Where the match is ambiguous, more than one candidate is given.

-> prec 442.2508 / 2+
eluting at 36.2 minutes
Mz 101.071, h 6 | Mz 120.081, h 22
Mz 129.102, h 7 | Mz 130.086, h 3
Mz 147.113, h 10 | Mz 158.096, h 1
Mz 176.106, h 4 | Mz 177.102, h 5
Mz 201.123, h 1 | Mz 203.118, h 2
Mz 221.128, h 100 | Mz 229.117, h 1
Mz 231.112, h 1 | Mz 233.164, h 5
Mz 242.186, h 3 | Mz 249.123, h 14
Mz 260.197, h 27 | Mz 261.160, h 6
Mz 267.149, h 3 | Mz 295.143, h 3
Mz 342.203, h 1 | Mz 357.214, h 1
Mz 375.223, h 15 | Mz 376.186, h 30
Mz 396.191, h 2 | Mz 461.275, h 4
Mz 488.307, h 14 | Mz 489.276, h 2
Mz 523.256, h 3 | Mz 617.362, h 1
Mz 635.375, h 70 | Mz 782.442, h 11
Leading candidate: TFFLDLK
Posterior probability: 0.99
Elemental formula: C44H66N8O11
Explained intensity: 94%
Bonds covered: 6 of 6
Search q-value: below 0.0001
Source protein: PUR-alpha/beta/gamma DNA/RNA-binding (Amuc_2038, B2UP77)
Precursor neutral mass: 882.487 Da
Stretches of unproven order: none
Fragment ions:
221.128: a2
635.375: y5
376.186: int. FLD
260.197: y2
120.081: immonium F
375.223: y3
488.307: y4
249.123: b2
782.442: y6
147.113: y1
129.102: y1-H2O
261.160: int. FL
233.164: int. FL-CO
267.149: int. FF-CO
523.256: int. FFLD
295.143: int. FF
130.086: y1-NH3
242.186: y2-H2O
396.191: b3
617.362: y5-H2O
201.123: int. LD-CO
229.117: int. LD
357.214: y3-H2O
231.112: b2-H2O
342.203: int. LDL

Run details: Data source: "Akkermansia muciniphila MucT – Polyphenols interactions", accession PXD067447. Sample source (organism): Akkermansia muciniphila ATCC BAA-835. Experimental condition: strain: MucT (ATCC BAA-835); material: cells; medium: basal medium; treatment: vehicle control; time: 12 h. Protease used: trypsin. The peptide ions were fragmented by HCD; the mass spectrometer was Orbitrap Exploris 480.